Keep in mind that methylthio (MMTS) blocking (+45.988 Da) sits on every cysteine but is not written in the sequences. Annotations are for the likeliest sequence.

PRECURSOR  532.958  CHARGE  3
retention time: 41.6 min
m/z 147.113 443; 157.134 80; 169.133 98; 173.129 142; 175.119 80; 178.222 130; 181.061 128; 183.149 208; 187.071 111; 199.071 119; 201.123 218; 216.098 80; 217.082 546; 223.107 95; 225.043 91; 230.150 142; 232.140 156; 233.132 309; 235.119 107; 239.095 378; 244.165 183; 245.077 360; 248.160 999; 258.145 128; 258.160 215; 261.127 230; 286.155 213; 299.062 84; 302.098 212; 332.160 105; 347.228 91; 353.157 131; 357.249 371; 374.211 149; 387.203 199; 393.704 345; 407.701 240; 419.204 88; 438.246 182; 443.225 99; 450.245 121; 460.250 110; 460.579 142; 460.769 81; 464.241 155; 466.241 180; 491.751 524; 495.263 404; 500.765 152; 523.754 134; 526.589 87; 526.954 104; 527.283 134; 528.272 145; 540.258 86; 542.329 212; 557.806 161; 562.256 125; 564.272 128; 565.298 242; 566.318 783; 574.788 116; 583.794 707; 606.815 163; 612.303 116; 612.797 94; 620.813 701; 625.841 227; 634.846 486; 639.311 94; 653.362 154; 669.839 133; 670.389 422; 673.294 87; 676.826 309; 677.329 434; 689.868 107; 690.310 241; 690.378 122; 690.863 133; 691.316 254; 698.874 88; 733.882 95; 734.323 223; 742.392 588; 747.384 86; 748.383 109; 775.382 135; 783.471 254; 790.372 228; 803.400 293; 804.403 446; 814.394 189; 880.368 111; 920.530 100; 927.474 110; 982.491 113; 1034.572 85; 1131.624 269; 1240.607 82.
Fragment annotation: 147.113 [y1]; 173.129 [a2]; 201.123 [b2]; 353.157 [SQH internal]; 357.249 [y3]; 407.701 [b7²⁺]; 438.246 [a4]; 460.769 [y8²⁺]; 464.241 [b8²⁺]; 466.241 [b4]; 495.263 [y13³⁺]; 526.954 [p-H2O³⁺]; 527.283 [p-NH3³⁺]; 528.272 [b9²⁺]; 542.329 [y5]; 557.806 [y10-NH3²⁺]; 566.318 [y10²⁺]; 612.303 [b11-NH3²⁺]; 620.813 [b11²⁺]; 634.846 [y11²⁺]; 653.362 [y6-NH3]; 670.389 [y6]; 677.329 [b6]; 698.874 [y12²⁺]; 733.882 [y13-NH3²⁺]; 742.392 [y13²⁺]; 783.471 [y7]; 814.394 [b7]; 920.530 [y8]; 927.474 [b8]; 1034.572 [y9]; 1131.624 [y10]; 1240.607 [b11]
Call: LSQHPNHLQGQPIK
Conf.: 0.99
Share of listed intensity explained: 39%
Cleavages seen: 11 of 13
Measured neutral mass: 1595.852 Da

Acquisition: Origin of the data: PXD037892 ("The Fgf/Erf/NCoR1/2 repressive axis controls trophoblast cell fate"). The biological source of the sample is Mus musculus. Experimental condition: strain: TSGFP trophoblast stem cell line; material: trophoblast stem cells; genotype: Tbl1x-3xFlag overexpression; treatment: PD0325901; dose: 3 µM; extract: anti-FLAG co-immunoprecipitation of nuclear extract, on-bead digest; method: Orbitrap Fusion Lumos. Protein digestion was performed with trypsin. The experiment used HCD for fragmentation.